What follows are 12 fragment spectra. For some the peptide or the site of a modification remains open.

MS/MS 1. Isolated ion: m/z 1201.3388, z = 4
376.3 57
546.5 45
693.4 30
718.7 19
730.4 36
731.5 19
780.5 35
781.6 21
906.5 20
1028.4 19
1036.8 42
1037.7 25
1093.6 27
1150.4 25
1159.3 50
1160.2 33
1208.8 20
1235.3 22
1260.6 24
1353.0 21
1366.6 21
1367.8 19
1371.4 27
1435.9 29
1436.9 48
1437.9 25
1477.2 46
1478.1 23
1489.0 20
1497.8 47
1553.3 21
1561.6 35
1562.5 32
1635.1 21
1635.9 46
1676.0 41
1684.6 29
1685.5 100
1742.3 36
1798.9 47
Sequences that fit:
1) TASIK[+229.1629]PEVALLDTQDMENMSDDDGWEFVNLGDQQSFGIK[+229.1629] (fairly high)
Precursor mass error: +2.4 ppm
Matched intensity: 41%
Bond coverage: 12 of 38
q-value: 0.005
Peak annotations:
376.3 y(1)
546.5 y(3)
693.4 y(4)
718.7 y(11)++
730.4 b(5)
731.5 b(5) isotope
780.5 y(5)
781.6 y(5) isotope
1036.8 y(7) or b(17)++
1093.6 b(18)++
1159.3 b(19)++
1208.8 y(9)
1353.0 b(11)
1435.9 y(11)
1561.6 b(26)++
1635.1 b(27)++
1684.6 b(28)++

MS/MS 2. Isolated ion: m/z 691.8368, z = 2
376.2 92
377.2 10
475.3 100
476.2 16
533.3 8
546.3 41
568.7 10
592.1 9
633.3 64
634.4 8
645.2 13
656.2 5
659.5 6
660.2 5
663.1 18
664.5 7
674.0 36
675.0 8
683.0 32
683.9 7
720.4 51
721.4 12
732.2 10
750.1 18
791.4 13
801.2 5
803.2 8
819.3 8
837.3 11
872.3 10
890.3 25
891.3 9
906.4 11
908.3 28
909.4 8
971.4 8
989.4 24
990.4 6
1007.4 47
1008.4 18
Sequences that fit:
1) MDETDASSAVK[+229.1629] (high)
Precursor mass error: -0.5 ppm
Matched intensity: 86%
Bond coverage: 9 of 10
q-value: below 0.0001
Peak annotations:
376.2 y(1)
377.2 y(1) isotope
475.3 y(2)
476.2 y(2) isotope
546.3 y(3)
568.7 y(9)++
592.1 b(5)
633.3 y(4)
634.4 y(4) isotope
645.2 b(6)-H2O
663.1 b(6)
683.0 precursor-H2O++
720.4 y(5)
721.4 y(5) isotope
732.2 b(7)-H2O
750.1 b(7)
791.4 y(6)
819.3 b(8)-H2O
837.3 b(8)
890.3 b(9)-H2O
891.3 b(9)-H2O isotope
906.4 y(7)
908.3 b(9)
909.4 b(9) isotope
989.4 b(10)-H2O
1007.4 y(8)
1008.4 y(8) isotope

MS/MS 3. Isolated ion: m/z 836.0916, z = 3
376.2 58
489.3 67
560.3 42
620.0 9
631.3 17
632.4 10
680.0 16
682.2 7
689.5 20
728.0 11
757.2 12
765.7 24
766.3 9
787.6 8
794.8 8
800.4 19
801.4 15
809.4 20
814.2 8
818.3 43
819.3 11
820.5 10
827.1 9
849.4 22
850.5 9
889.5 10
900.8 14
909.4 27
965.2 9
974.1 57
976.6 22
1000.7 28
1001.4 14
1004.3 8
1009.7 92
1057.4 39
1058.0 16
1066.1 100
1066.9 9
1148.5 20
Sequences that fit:
1) VHELQGNAPSDPDAVSAEEALK[+229.1629] (fairly high)
Precursor mass error: -0.8 ppm
Matched intensity: 72%
Bond coverage: 10 of 21
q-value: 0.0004
Peak annotations:
376.2 y(1)
489.3 y(2)
560.3 y(3)
631.3 y(10)++
680.0 y(11)++
689.5 y(4)
766.3 b(15)++
800.4 b(16)-H2O++ or y(5)-H2O
809.4 b(16)++
818.3 y(5)
819.3 y(5) isotope
849.4 b(8)
850.5 b(8) isotope
889.5 y(6)
909.4 b(18)++
974.1 b(19)++
976.6 y(7)
1009.7 b(20)++
1066.1 b(21)++
1148.5 b(11)

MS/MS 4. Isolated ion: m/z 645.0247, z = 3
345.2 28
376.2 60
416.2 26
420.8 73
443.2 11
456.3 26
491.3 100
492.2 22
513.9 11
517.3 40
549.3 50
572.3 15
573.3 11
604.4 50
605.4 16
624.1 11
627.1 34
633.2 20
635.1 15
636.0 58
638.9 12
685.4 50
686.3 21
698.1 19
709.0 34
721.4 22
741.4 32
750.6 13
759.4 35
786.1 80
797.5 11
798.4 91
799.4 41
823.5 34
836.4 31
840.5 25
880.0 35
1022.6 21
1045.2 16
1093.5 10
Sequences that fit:
1) [+229.1629]-AIDVLVADAN[+0.9840]GFTAGLR (fairly high)
Precursor mass error: +0.2 ppm
Matched intensity: 41%
Bond coverage: 11 of 16
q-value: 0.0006
Peak annotations:
345.2 y(3)
416.2 y(4)
456.3 b(7)++
513.9 b(8)++
517.3 y(5)
549.3 b(9)++
709.0 b(12)++
721.4 y(7)
741.4 b(5)
759.4 b(13)++
786.1 b(14)-H2O++
823.5 b(15)++
836.4 y(8)
840.5 b(6)
880.0 b(16)++
1022.6 y(10)
1093.5 y(11)

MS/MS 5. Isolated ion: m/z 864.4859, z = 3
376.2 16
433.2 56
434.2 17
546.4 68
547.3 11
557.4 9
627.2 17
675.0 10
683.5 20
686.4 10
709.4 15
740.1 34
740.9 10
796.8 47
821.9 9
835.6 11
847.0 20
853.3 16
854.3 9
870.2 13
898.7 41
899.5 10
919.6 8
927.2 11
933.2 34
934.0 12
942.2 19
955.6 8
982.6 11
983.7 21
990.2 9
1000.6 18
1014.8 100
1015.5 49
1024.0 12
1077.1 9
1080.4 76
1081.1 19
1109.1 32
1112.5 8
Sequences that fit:
1) [+229.1629]-TLLEGPDPAELLLM[+15.9949]GSYLGK[+229.1629] (high)
Precursor mass error: +1.0 ppm
Matched intensity: 57%
Bond coverage: 12 of 19
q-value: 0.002
Peak annotations:
376.2 y(1)
433.2 y(2)
434.2 y(2) isotope
546.4 y(3)
547.3 y(3) isotope
557.4 b(3)
683.5 b(11)++
686.4 b(4)
709.4 y(4)
740.1 b(12)++
796.8 b(13)++
853.3 y(6)
854.3 y(6) isotope
870.2 b(14)++
898.7 b(15)++
933.2 b(16)-H2O++
942.2 b(16)++
955.6 b(7)
1024.0 b(17)++
1080.4 b(18)++

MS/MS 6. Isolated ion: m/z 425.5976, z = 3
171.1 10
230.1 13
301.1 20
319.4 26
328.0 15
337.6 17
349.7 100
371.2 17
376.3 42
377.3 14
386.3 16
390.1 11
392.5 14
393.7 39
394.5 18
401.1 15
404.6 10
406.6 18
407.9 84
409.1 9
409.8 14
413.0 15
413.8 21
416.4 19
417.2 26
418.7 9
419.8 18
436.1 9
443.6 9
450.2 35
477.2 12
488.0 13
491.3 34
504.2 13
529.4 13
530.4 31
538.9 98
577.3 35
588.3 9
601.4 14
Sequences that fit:
1) VVQHIPPQK[+229.1629] (high)
Precursor mass error: +0.0 ppm
Matched intensity: 42%
Bond coverage: 6 of 8
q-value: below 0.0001
Peak annotations:
171.1 a(2)
349.7 y(4)++
376.3 y(1)
377.3 y(1) isotope
386.3 b(7)++
419.8 precursor-H2O+++
450.2 b(8)++
504.2 y(2)
538.9 y(7)++
577.3 b(5)
588.3 y(8)++
601.4 y(3)

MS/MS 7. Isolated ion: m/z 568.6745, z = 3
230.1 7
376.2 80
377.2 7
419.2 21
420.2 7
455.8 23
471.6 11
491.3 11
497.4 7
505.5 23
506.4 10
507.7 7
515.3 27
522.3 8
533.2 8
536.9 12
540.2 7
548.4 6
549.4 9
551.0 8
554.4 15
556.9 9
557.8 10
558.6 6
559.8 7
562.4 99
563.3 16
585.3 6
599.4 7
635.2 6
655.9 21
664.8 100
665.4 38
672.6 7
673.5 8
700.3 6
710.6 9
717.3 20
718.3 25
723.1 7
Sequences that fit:
1) K[+229.1629]LQEVDSLWK[+229.1629] (medium)
Peak annotations:
376.2 y(1)
377.2 y(1) isotope
471.6 b(2) or b(6)++
515.3 b(7)++
562.4 y(2)
563.3 y(2) isotope
599.4 b(3)
655.9 b(9)-H2O++
664.8 b(9)++
710.6 b(4)-H2O

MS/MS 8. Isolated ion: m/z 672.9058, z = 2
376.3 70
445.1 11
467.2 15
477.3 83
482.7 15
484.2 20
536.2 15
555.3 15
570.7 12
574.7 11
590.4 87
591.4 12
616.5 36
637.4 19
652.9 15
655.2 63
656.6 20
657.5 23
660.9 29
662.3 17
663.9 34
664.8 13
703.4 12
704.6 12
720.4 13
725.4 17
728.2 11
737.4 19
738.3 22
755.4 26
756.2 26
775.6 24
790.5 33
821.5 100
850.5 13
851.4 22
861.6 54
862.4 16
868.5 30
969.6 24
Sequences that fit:
1) AANNIASLLTK[+229.1629] (high)
Precursor mass error: -0.4 ppm
Matched intensity: 56%
Bond coverage: 7 of 10
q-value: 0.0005
Peak annotations:
376.3 y(1)
467.2 b(5)-NH3
477.3 y(2)
484.2 b(5)
555.3 b(6)
590.4 y(3)
591.4 y(3) isotope
637.4 y(10)++
663.9 precursor-H2O++
703.4 y(4)
737.4 b(8)-H2O
738.3 b(8)-NH3
755.4 b(8)
790.5 y(5)
850.5 b(9)-H2O
851.4 b(9)-NH3
861.6 y(6)
862.4 y(6) isotope
868.5 b(9)
969.6 b(10)

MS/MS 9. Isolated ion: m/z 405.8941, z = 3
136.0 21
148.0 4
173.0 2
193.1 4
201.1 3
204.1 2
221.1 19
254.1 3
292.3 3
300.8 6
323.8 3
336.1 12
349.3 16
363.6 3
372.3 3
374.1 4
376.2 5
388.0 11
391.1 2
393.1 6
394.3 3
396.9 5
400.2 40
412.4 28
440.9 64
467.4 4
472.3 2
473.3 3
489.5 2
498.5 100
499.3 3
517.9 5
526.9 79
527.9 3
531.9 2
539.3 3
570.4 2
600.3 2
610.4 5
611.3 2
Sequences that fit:
1) YGDGPRPPK[+229.1629] (high)
Precursor mass error: -0.5 ppm
Matched intensity: 80%
Bond coverage: 7 of 8
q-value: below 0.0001
Peak annotations:
136.0 imm(Y)
193.1 a(2)
221.1 b(2)
323.8 b(6)++
336.1 b(3)
372.3 b(7)++
376.2 y(1)
393.1 b(4)
400.2 precursor-H2O+++
412.4 y(5)++
440.9 y(6)++
473.3 y(2)
498.5 y(7)++
526.9 y(8)++
570.4 y(3)

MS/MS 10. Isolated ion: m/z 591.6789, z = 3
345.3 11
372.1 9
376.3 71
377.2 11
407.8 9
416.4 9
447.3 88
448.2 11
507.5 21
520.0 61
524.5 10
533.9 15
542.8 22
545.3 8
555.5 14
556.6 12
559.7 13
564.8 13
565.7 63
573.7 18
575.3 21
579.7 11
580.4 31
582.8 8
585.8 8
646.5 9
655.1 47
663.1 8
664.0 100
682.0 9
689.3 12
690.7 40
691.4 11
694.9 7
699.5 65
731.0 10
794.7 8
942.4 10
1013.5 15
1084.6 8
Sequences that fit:
1) TPHPVLTPVAANQAK[+229.1629] (high)
Precursor mass error: +0.1 ppm
Matched intensity: 55%
Bond coverage: 7 of 14
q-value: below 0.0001
Peak annotations:
345.3 y(4)++
376.3 y(1)
377.2 y(1) isotope
416.4 y(6)++
447.3 y(2)
448.2 y(2) isotope
507.5 b(10)++
533.9 b(11)-H2O++
542.8 b(11)++
564.8 y(9)++
575.3 y(3)
585.8 precursor-H2O+++
664.0 b(13)++
689.3 y(4)
699.5 b(14)++
942.4 b(9)
1013.5 b(10)
1084.6 b(11)

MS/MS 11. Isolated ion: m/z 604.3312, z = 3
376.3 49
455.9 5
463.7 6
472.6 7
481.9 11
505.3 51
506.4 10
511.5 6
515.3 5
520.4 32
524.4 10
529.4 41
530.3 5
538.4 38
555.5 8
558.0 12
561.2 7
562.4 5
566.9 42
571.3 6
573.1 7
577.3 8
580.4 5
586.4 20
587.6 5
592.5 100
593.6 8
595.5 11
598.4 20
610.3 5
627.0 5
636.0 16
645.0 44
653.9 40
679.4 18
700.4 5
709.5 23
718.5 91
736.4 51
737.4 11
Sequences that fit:
1) K[+229.1629]AESTESIGSSEK[+229.1629] (medium)
2) [+229.1629]-KAESTESIGSSEK[+229.1629] (very low)
Peak annotations (best match):
376.3 y(1)
481.9 b(7)++
505.3 y(2)
506.4 y(2) isotope
524.4 y(8)-H2O++
538.4 b(8)++
558.0 b(9)-H2O++
566.9 b(9)++
592.5 y(3)
593.6 y(3) isotope
598.4 precursor-H2O+++
610.3 b(10)++
653.9 b(11)++
679.4 y(4)
709.5 b(12)-H2O++
718.5 b(12)++
736.4 y(5)
737.4 y(5) isotope

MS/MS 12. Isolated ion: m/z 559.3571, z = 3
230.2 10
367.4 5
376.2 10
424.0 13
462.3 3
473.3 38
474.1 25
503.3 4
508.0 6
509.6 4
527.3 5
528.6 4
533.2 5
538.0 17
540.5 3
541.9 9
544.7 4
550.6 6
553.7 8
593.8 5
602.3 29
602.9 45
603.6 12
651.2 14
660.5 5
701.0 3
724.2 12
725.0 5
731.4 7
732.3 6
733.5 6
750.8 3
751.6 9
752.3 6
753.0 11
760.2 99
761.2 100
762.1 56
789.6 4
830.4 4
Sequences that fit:
1) K[+229.1629]DEEVLK[+229.1629]K[+229.1629] (fairly high)
Precursor mass error: +0.4 ppm
Matched intensity: 20%
Bond coverage: 6 of 7
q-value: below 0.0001
Peak annotations:
367.4 y(2)++
376.2 y(1)
424.0 y(3)++
473.3 b(2)
538.0 y(5)++
602.3 b(3)
731.4 b(4)
830.4 b(5)

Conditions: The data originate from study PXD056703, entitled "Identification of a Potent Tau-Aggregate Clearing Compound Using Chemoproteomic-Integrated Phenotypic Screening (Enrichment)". Sampled organism(s): Homo sapiens. The sample: strain: SH-SY5Y; material: cell lysate; extract: streptavidin enrichment of probe-labelled proteins. Proteolysis was carried out with trypsin. Tandem mass spectra were obtained on Orbitrap Fusion Lumos by means of CID fragmentation. Fragment masses are of low resolution, good to about 0.5 m/z.